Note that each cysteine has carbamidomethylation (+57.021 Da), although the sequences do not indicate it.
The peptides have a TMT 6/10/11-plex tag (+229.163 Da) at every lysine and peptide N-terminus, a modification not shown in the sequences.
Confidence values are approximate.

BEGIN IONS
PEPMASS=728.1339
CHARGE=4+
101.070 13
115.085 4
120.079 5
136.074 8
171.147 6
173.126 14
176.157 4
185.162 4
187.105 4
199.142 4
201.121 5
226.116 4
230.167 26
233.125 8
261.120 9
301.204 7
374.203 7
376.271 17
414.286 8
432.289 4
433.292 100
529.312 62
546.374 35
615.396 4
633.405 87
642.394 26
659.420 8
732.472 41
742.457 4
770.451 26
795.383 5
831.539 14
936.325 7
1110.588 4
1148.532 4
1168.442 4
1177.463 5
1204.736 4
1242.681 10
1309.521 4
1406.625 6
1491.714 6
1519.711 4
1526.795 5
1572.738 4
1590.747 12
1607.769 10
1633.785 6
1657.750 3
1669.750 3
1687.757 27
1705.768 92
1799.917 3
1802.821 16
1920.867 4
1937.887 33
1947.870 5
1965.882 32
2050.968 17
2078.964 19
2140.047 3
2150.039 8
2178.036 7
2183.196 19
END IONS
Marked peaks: {"immonium Q": 101.07, "immonium Y": 136.07, "int(VV-CO)": 171.15, "int(SL-CO)": 173.13, "int(VS)": 187.11, "int(VV)": 199.14, "int(SL)": 201.12, "int(QP)": 226.12, "cleaved tag": 230.17, "int(PY-CO)": 233.13, "int(PY)": 261.12, "b1": 301.20, "int(PYL)": 374.20, "y1": 376.27, "b2": 414.29, "y2": 433.29, "b3": 529.31, "y3": 546.37, "y4-H2O": 615.40, "y4": 633.41, "b4": 642.39, "y5": 732.47, "a5": 742.46, "b5": 770.45, "y6": 831.54, "b8": 1148.53, "y9": 1204.74, "b11": 1406.63, "a12": 1491.71, "b12": 1519.71, "b13-H2O": 1572.74, "b13": 1590.75, "b14-H2O": 1687.76, "b14": 1705.77, "b15": 1802.82, "a16": 1937.89, "b16-H2O": 1947.87, "b16": 1965.88, "a17": 2050.97, "b17": 2078.96, "y18": 2140.05, "a18": 2150.04, "b18": 2178.04}
Possible identities:
#1 ALDLQPQDSNGLADPYLVVSLGK with a calcium ion in place of two protons (+37.947 Da); the site is not settled, probability 90%
Species: Nematostella vectensis; Measured neutral mass: 2908.506 Da

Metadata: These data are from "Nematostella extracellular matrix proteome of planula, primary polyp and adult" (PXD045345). Sample: Nematostella vectensis. Conditions of this sample: material: decellularized mesoglea (extracellular matrix). Proteins were subjected to digestion with trypsin. The instrument was Q Exactive.